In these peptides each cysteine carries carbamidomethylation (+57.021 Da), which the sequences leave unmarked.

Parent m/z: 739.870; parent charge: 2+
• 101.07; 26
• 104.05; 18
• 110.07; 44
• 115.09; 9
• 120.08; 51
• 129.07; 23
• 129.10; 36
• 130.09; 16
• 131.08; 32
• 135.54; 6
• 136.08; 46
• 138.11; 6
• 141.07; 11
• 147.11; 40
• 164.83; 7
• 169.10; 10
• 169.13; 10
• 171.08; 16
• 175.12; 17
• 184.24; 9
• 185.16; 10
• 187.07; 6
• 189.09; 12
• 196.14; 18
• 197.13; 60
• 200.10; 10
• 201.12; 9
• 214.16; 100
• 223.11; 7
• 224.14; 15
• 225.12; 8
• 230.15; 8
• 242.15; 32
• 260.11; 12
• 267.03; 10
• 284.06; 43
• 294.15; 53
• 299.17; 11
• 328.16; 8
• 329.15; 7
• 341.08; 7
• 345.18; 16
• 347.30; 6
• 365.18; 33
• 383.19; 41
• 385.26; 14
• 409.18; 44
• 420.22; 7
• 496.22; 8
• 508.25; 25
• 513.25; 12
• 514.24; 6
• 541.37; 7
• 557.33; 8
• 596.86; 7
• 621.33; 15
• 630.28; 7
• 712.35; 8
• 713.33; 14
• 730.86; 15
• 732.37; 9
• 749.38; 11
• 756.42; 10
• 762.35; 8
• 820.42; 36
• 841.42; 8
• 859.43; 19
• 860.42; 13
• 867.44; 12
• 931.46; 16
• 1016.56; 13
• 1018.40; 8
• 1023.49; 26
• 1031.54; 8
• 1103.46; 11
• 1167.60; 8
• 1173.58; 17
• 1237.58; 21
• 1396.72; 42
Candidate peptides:
1. QIGTMQAQLVDM[+15.9949]K, secure
Theoretical neutral mass: 1477.7269 Da
Matched intensity: 46%
Cleavages seen: 8 of 12
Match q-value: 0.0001
Protein match: Myosin-9 isoform X1 (myh9b, A0AC58J082)
Position in protein: 1361-1373
Measured neutral mass: 1477.725 Da
Stretches of unproven order: Q1-I2, T4-Q6, A7-Q8
Fragment assignments: 214.16 is a2; 294.15 is y2; 409.18 is y3; 383.19 is b4-NH3; 147.11 is y1; 129.10 is y1-H2O; 820.42 is y7; 242.15 is b2; 101.07 is a1; 508.25 is y4; 1237.58 is y11; 104.05 is imm(M); 130.09 is y1-NH3; 345.18 is y3-CH4SO; 931.46 is y8-NH3; 224.14 is b2-H2O; 621.33 is y5; 730.86 is parent-H2O(2+); 713.33 is b7-NH3; 513.25 is b5-H2O; 260.11 is internal-MQ; 299.17 is b3; 200.10 is internal-QA; 732.37 is y6-NH3; 230.15 is y2-CH4SO; 557.33 is y5-CH4SO; 712.35 is b7-H2O; 225.12 is b2-NH3; 328.16 is internal-QAQ; 514.24 is b5-NH3

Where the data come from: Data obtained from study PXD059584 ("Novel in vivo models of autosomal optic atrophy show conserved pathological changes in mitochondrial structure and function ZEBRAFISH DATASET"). Species sampled: Danio rerio. Conditions of this sample: material: larval heads. The proteins underwent trypsin digestion. Data acquired on Q Exactive. Fragment peaks have been charge-reduced to 1+ wherever their charge could be determined.